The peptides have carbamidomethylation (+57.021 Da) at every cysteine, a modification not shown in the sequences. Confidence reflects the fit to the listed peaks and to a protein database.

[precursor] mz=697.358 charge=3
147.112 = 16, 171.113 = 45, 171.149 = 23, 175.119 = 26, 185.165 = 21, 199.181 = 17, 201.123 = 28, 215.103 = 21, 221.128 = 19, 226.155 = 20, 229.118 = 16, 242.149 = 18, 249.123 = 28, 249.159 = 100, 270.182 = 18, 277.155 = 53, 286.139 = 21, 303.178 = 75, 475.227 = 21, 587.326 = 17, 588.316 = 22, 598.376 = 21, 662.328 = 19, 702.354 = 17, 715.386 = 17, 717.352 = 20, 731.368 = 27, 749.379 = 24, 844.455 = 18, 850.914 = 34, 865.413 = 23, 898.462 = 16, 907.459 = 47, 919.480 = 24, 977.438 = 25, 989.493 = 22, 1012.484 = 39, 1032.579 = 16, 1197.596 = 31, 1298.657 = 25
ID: IYLSDSLTGKFYNIGDQR
Conf.: confident
Elemental formula: C94H144N24O30
Calculated monoisotopic mass: 2089.0480 Da
Explained intensity: 56%
Bonds covered: 11 of 17
From protein: Target of Nesh-SH3 (ABI3BP, Q7Z7G0)
Neutral mass: 2089.052 Da
Fragment assignments: internal IG at 171.113, y1 at 175.119, internal LS at 201.123, a2 at 249.159, b2 at 277.155, internal IGD at 286.139, y2 at 303.178, y4 at 475.227, y5 at 588.316, y6 at 702.354, y15^2 at 850.914, y7 at 865.413, y16^2 at 907.459, y8 at 1012.484, y10 at 1197.596, y11 at 1298.657

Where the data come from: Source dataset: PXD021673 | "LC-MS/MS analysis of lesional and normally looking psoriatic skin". This one is from Homo sapiens. The sample: material: healthy skin; clinical group: healthy volunteer. Enzyme: trypsin. Fragmentation by HCD; spectra measured on Q Exactive.